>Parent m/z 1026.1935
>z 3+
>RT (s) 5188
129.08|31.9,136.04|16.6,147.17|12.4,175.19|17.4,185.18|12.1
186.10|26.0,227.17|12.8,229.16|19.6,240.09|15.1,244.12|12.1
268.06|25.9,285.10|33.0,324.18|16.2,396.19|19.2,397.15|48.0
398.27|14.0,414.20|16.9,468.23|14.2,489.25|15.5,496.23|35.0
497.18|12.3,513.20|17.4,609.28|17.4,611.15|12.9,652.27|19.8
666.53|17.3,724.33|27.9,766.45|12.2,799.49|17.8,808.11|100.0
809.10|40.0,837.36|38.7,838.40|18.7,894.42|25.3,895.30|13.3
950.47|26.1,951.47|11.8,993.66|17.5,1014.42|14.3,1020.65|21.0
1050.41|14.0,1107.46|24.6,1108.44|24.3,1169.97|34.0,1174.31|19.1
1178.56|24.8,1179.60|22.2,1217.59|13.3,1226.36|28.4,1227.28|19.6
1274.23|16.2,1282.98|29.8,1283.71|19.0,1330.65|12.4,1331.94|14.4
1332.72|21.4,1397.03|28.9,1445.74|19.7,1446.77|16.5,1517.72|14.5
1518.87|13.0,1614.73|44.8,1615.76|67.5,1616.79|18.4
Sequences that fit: {"(pyro)-QGVEVIIDKENHLTPEIAGGVELYNGNGK": "high"}
Modified residues: cyclisation to pyroglutamate on the N-terminus
Share of listed intensity explained: 39%
Cleavages seen: 13 of 28
Protein's organism: Xenopus laevis
Identified fragments:
mz,ion
147.17,y(1)
489.25,y(5)
652.27,y(6)
894.42,y(8)
1050.41,y(10)
1107.46,y(11)
1178.56,y(12)
1517.72,y(15)
268.06,b(3)
397.15,b(4)
496.23,b(5)
609.28,b(6)
837.36,b(8)
950.47,b(17)(2+)
1014.42,b(19)(2+)
129.08,y(1)-H2O
186.10,y(2)-H2O
1445.74,y(27)-H2O(2+)
240.09,a(3)
468.23,a(5)
136.04,imm(Y)
398.27,b(4) 13C
497.18,b(5) 13C
838.40,b(8) 13C
895.30,y(8) 13C
1179.60,y(12) 13C
1518.87,y(15) 13C

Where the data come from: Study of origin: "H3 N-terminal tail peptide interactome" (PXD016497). Sample: Xenopus laevis. Digestion protease: trypsin. Measured on Orbitrap Fusion (HCD). The fragment scans are low resolution (about ±0.5 m/z).